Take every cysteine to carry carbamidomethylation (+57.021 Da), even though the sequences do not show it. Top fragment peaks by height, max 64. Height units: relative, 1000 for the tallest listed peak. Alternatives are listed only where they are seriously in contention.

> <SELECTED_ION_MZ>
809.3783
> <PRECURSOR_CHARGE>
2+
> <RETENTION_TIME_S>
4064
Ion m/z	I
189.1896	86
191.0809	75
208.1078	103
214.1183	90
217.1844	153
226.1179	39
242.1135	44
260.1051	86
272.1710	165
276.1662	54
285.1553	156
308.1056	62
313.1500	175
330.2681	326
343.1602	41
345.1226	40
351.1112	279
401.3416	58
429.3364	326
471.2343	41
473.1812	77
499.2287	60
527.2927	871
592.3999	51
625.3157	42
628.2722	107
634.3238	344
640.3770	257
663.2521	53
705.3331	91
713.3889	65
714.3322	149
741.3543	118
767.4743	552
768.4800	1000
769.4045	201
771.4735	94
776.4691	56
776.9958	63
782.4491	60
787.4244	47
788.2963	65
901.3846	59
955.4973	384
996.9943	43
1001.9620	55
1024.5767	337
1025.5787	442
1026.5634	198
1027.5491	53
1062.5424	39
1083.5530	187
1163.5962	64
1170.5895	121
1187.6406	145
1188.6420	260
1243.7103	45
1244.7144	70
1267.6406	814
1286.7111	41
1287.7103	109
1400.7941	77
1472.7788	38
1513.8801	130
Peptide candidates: {"[Carbamyl]-FCPSGAWELPGTPR": 0.99}
Chemical formula: C72H104N20O21S; Calculated monoisotopic mass: 1616.7406 Da; Precursor mass error: +0.9 ppm; Explained intensity: 40%; From protein: General transcription factor 3C polypeptide 2 (GTF3C2, Q8WUA4); Location: 475-488; Protein's organism: Homo sapiens; Neutral mass: 1616.742 Da
Marked peaks:
191.0809 → b1
242.1135 → internal PSG
272.1710 → y2
313.1500 → internal PSGA
345.1226 → internal CPS
351.1112 → b2
499.2287 → internal PSGAW
527.2927 → y5
625.3157 → y12-H2O^2
628.2722 → internal PSGAWE
634.3238 → y12^2
640.3770 → y6
663.2521 → b6
705.3331 → y13-H2O^2
714.3322 → y13^2
955.4973 → y8
1083.5530 → y10
1170.5895 → y11
1267.6406 → y12

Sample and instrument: The biological source of the sample is Homo sapiens. Sample conditions: strain: BT-474; material: cultured breast cancer cells; extract: full proteome, hydrophilic strong anion exchange fractionation; fraction: 6. Digest: trypsin. Fragmentation technique: HCD.